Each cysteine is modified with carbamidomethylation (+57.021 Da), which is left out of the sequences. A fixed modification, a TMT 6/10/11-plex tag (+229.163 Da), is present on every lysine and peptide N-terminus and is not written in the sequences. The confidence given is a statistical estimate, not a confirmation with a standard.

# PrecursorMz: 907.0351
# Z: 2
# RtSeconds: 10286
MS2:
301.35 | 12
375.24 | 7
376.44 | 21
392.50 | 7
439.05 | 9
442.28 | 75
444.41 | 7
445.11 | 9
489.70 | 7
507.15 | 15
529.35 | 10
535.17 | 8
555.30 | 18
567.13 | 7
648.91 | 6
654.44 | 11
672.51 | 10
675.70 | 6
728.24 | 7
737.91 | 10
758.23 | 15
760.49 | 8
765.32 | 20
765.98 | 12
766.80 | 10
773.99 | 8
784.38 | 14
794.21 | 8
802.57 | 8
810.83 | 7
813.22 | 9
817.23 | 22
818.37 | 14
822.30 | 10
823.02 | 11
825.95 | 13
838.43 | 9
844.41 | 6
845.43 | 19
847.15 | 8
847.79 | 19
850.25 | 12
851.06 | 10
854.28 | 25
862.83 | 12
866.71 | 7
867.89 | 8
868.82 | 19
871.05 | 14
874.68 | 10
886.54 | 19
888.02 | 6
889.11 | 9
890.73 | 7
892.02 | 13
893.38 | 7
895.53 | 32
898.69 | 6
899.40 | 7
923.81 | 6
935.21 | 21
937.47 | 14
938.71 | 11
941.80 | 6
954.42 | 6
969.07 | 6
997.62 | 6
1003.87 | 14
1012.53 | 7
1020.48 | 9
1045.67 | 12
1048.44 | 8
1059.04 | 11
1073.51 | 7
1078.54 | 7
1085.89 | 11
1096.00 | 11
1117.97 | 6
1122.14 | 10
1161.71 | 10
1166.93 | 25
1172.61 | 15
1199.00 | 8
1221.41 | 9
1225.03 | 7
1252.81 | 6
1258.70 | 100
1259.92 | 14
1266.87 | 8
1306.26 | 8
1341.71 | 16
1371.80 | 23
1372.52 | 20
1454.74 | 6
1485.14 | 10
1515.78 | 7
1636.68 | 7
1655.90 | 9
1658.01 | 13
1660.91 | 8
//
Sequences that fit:
  VILPLLCWTELAR - 99%
Modified residues: only the fixed ones; Formula: C82[13C]4H142N19[15N]O20S; Matched intensity: 25%; Bonds covered: 6 of 12; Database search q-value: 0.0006; From protein: Alpha-1,3-glucosyltransferase (PAPYR_6838, A0ABQ8UE92); Species: Paratrimastix pyriformis; Measured neutral mass: 1812.056 Da; Order taken from the database: V1-I2, C7-E10, L11-R13
Interpreted peaks:
935.21  y7
1048.44  y8 +L
1161.71  y9 +L
1258.70  y10 +P
1371.80  y11 +L
442.28  b2 +VI
555.30  b3 +L
765.32  b5 +PL
1454.74  b10
758.23  y6-17
1020.48  b7-18
301.35  a1

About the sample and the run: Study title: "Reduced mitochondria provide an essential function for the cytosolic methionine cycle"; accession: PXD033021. The sample comes from Paratrimastix pyriformis. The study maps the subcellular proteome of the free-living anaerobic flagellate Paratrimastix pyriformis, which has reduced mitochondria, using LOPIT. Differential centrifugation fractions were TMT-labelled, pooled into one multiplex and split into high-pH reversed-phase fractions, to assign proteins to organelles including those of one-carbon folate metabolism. Digestion of the proteins employed trypsin. The measurements used Orbitrap Fusion as the mass spectrometer and CID for fragmentation. Expect fragment mass errors of up to 0.5 m/z.